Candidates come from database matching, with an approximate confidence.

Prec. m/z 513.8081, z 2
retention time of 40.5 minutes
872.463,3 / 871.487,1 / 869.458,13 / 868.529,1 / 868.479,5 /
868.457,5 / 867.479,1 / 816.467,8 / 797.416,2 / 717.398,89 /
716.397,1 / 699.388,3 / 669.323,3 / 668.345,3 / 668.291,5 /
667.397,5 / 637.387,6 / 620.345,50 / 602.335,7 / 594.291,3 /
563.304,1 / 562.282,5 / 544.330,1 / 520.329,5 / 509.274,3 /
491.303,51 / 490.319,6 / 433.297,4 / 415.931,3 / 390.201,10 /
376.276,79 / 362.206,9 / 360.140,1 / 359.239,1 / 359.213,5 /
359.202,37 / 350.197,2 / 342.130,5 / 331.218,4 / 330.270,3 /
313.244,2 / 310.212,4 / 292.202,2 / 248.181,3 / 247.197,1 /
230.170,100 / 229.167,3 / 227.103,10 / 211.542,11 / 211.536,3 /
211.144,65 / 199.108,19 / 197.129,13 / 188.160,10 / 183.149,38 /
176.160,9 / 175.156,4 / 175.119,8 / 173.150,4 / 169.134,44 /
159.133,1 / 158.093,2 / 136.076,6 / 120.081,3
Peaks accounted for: 376.276 y1 +K[TMT6plex] | 491.303 y2 +D | 620.345 y3 +E | 717.398 y4 +P | 359.202 y4++ | 816.467 y5 +V | 211.144 b2 +IP | 310.212 b3 +V | 602.335 y3-H2O | 699.388 y4-H2O | 350.197 y4-H2O++ | 292.202 b3-H2O | 183.149 a2 | 169.134 PV-CO internal | 197.129 PV internal | 199.108 PE-CO internal | 227.103 PE internal | 342.130 PED internal | 230.170 intact tag
Possible sequences:
1. IPVPEDK[TMT6plex] | 0.90
Modified residues: a TMT 6/10/11-plex tag on K7
Molecular formula: C44[13C]4H80N9[15N]O14
Share of listed intensity explained: 77%
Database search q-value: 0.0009
Source protein: ATP synthase peripheral stalk subunit d, mitochondrial (Atp5pd, Q9DCX2)
Residues: 79-85
Neutral mass: 1025.602 Da
Order not fixed by the main ion series: I1-P2

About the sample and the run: The biological material was derived from Mus musculus. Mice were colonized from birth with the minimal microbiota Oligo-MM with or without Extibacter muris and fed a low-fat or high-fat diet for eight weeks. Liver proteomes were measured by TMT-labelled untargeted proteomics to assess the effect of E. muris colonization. Recorded for this sample: material: liver. Proteolysis: trypsin. The data come from Q Exactive HF.